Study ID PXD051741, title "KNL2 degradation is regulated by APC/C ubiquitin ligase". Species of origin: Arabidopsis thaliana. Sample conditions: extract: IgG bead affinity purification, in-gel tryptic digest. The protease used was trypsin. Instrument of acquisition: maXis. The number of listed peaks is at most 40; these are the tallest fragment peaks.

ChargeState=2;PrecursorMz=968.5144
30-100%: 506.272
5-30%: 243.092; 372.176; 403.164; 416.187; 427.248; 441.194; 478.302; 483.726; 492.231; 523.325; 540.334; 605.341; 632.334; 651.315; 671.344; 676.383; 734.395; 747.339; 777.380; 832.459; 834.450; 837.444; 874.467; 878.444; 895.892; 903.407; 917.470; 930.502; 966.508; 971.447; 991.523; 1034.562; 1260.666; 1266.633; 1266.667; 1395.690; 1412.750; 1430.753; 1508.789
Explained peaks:
- 506.272: y4
- 605.341: y5 +V
- 676.383: y6 +A
- 834.450: y8 +TG
- 1034.562: y10 +SL
- 1266.667: y12 +TM
- 1395.690: y13 +E
- 1508.789: y14 +L
- 1260.666: b13
- 1430.753: b15 +AV
- 930.502: y9-NH3
- 874.467: y17-H2O++
- 523.325: b6-H2O
- 1412.750: b15-H2O
Proposed sequence: GLGSLLETMSLTGAVPSFR
Estimated confidence: 90%
Mods: none; Mass error: +0.4 ppm; Intensity explained: 54%; Bond coverage: 8 of 18; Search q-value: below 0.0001; Precursor neutral mass: 1935.014 Da; Residues the ladder does not order: G1-L5, T8-M9, S10-L11, T12-G13, P16-R19